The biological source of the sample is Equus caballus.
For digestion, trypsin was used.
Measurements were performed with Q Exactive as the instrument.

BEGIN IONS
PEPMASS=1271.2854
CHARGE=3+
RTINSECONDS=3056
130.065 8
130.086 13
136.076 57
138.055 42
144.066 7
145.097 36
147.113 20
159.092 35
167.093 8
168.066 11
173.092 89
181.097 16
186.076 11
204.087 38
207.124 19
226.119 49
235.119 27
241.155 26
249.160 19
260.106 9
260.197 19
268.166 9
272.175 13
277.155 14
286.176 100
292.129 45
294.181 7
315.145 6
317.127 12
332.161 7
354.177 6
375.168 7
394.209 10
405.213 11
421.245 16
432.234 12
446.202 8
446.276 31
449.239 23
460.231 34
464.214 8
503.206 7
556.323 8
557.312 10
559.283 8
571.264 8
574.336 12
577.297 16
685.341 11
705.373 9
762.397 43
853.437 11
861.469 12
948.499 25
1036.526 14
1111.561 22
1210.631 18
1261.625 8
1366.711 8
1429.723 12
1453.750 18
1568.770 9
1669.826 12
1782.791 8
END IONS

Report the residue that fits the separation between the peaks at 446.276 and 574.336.
They sit 128.060 apart, and that matches glutamine (Q) (residue mass 128.059).

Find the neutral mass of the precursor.
3810.834 Da. Working: subtract the proton mass 1.00728 from the m/z, then multiply by 3.

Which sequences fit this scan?
TAIYQPQPHPQPAPYGHC[Carbamidomethyl]VTDSGVVYSVGMQWLK
Estimated confidence: secure, 99%

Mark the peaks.
y1	147.113
y2	260.197
y3	446.276
y4	574.336
y5	705.373
y6	762.397
y7	861.469
y8	948.499
y9	1111.561
y10	1210.631
y12	1366.711
y13	1453.750
y14	1568.770
y15	1669.826
b2	173.092
b3	286.176
b4	449.239
b5	577.297
b9	1036.526
b11	1261.625
b13	1429.723
y1-NH3	130.086
y4-H2O	556.323
y4-NH3	557.312
b3-H2O	268.166
b5-H2O	559.283
a2	145.097
a4	421.245
internal PH-CO	207.124
internal QP	226.119
internal PH	235.119
internal IY-CO	249.160
internal C[Carbamidomethyl]V	260.106
internal IY	277.155
internal YQ	292.129
internal QW	315.145
internal GMQ	317.127
internal APY	332.161
internal QPQ	354.177
internal SVGM	375.168
internal PQPA	394.209
internal IYQ	405.213
internal PQPH	460.231
internal GMQW	503.206
internal PQPHPQ	685.341
imm(Y)	136.076
imm(W)	159.092

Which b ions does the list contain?
b2, b3, b4, b5, b9, b11 and b13.

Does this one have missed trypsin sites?
No missed cleavages.

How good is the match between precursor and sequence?
m/z calculated: 1271.2835. Resulting error: +1.5 ppm.

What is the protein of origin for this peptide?
Fibronectin (FN1, Q28377), residues 291 to 324.